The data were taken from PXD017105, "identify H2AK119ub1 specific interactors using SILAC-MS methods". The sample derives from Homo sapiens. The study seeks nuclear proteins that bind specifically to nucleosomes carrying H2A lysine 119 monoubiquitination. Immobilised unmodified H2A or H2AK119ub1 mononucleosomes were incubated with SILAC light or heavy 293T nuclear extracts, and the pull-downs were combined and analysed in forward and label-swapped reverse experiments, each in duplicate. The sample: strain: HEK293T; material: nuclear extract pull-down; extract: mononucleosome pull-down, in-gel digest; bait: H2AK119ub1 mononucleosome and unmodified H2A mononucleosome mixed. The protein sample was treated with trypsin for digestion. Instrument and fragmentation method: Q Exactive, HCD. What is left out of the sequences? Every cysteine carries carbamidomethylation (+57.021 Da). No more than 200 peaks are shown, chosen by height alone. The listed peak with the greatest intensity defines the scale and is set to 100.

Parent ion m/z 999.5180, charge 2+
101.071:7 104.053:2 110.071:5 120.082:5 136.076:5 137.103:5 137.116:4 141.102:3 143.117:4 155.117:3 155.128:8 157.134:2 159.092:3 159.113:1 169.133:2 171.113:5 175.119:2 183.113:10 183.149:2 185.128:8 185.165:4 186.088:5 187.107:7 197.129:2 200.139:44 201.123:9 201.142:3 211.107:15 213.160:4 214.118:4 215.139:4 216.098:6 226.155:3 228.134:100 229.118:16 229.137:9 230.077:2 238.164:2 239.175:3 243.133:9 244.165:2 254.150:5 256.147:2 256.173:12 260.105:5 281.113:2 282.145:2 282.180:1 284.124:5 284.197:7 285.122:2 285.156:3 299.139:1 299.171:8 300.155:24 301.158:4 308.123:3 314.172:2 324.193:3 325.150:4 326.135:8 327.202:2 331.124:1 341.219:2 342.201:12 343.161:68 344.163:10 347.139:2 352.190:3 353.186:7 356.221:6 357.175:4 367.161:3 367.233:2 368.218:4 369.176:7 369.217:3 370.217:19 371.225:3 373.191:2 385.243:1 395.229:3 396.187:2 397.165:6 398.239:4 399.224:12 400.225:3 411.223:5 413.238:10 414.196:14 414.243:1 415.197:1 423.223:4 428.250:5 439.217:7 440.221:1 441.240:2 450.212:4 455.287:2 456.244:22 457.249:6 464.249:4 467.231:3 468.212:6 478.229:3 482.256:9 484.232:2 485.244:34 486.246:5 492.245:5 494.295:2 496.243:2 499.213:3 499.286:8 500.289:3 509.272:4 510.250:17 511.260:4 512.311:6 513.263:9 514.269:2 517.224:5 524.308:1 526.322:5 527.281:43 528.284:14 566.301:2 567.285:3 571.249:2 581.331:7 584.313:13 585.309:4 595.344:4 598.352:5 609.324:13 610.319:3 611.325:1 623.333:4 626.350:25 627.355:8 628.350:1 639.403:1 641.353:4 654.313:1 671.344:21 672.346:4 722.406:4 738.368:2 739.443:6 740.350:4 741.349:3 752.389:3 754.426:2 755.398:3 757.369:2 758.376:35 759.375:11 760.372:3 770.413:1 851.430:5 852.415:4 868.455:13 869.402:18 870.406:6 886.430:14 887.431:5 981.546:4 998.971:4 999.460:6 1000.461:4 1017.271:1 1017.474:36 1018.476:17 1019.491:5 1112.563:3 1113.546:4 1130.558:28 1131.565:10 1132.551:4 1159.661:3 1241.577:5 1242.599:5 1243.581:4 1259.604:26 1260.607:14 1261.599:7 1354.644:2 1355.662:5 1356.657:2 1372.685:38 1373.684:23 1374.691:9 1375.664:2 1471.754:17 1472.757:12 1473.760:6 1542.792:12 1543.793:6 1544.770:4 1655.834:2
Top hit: NLDLAVLELMQSSVDNTK(+8) 99%
PTMs: a heavy SILAC label on K18
Chemical formula: C78[13C]6H144N20[15N]2O31S
Monoisotopic mass: 1997.0231 Da
Mass error: -0.8 ppm
Intensity explained: 74%
Cleavages seen: 16 of 17
From protein: DNA-dependent protein kinase catalytic subunit (PRKDC, P78527)
Measured neutral mass: 1997.021 Da
Assignments: y1 (155.128), y2 (256.173), y3 (370.217), y4 (485.244), y5 (584.313), y6 (671.344), y7 (758.376), y8 (886.430), y9 (1017.474), y10 (1130.558), y11 (1259.604), y12 (1372.685), y13 (1471.754), y14 (1542.792), b2 (228.134), b3 (343.161), b4 (456.244), b5 (527.281), b6 (626.350), y1-H2O (137.116), y2-H2O (238.164), y4-H2O (467.231), y4-NH3 (468.212), y5-H2O (566.301), y5-NH3 (567.285), y6-NH3 (654.313), y8-NH3 (869.402), y12-NH3 (1355.662), b2-NH3 (211.107), b3-H2O (325.150), b3-NH3 (326.135), b4-NH3 (439.217), b5-H2O (509.272), b5-NH3 (510.250), b6-NH3 (609.324), b7-NH3 (722.406), a2 (200.139), a4 (428.250), a5 (499.286), a6 (598.352), int. AV-CO (143.117), int. LA-CO (157.134), int. SV-CO (159.113), int. AV (171.113), int. LA (185.128), int. VL-CO (185.165), int. SV (187.107), int. LD-CO (201.123), int. VL (213.160), int. LE-CO (215.139), int. QS (216.098), int. LD (229.118), int. DN (230.077), int. LE (243.133), int. MQ (260.105), int. LAV (284.197), int. DLA (300.155), int. DNT (331.124), int. LDL (342.201), int. MQS (347.139), int. LMQ (373.191), int. DLAV (399.224), int. LDLA (413.238), int. VLEL (455.287), Imm-Q (101.071), Imm-M (104.053), a2 iso1 (201.142), b2 iso1 (229.137), int. DLA iso1 (301.158), b3 iso1 (344.163), int. DLAV iso1 (400.225), int. LDLA iso1 (414.243), b4-NH3 iso1 (440.221), b4 iso1 (457.249), y4 iso1 (486.246), a5 iso1 (500.289), b5 iso1 (528.284), b6 iso1 (627.355), y6 iso1 (672.346), y7 iso1 (759.375), y7 iso2 (760.372), y8-NH3 iso1 (870.406), y8 iso1 (887.431), y9 iso1 (1018.476), y10 iso1 (1131.565), y11 iso1 (1260.607), y11 iso2 (1261.599), y12-NH3 iso1 (1356.657), y12 iso1 (1373.684), y12 iso2 (1374.691), y13 iso1 (1472.757), y13 iso2 (1473.760), y14 iso1 (1543.793)